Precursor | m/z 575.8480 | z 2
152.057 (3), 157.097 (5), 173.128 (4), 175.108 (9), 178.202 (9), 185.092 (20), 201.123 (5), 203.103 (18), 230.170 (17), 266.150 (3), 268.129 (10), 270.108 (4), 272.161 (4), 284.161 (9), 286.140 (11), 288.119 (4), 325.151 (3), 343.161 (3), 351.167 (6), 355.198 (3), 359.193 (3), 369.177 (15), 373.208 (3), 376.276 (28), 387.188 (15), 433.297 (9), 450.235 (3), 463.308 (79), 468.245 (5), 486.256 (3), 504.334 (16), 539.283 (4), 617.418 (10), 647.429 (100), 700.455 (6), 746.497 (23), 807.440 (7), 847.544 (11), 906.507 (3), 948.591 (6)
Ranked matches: {"TTTTVAISK[TMT6plex]": "99%"}
Modified residues: a TMT 6/10/11-plex tag on K9
Molecular formula: C47[13C]4H92N11[15N]O17
Mass error: +0.6 ppm
Explained intensity: 71%
Organism: Mus musculus
Observed mass: 1149.681 Da
Matched peaks:
152.057 3 unknown
157.097 5 unknown
173.128 4 internal-TV-28
175.108 9 a2
178.202 9 unknown
185.092 20 b2-18
201.123 5 internal-TV
203.103 18 b2
230.170 17 tag ion
266.150 3 unknown
268.129 10 unknown
270.108 4 unknown
272.161 4 internal-TVA
284.161 9 unknown
286.140 11 b3-18
288.119 4 unknown
325.151 3 unknown
343.161 3 unknown
351.167 6 unknown
355.198 3 unknown
359.193 3 unknown
369.177 15 unknown
373.208 3 internal-TTVA
376.276 28 y1
387.188 15 b4-18
433.297 9 unknown
450.235 3 unknown
463.308 79 y2
468.245 5 unknown
486.256 3 b5-18
504.334 16 unknown
539.283 4 unknown
617.418 10 unknown
647.429 100 y4
700.455 6 unknown
746.497 23 y5
807.440 7 unknown
847.544 11 y6
906.507 3 unknown
948.591 6 y7

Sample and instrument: The analysed material came from Mus musculus. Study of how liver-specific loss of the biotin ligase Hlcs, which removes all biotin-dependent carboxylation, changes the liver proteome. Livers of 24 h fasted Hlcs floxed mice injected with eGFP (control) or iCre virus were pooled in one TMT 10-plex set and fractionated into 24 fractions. Recorded for this sample: run type: fraction series; material: liver; genotype: Hlcs floxed; time: 24 h fasted; tmt mix: eGFP-injected control and iCre-injected Hlcs liver knockout; fraction: 19. Digested with trypsin. Mass spectrometer Orbitrap Fusion Lumos, fragmentation HCD.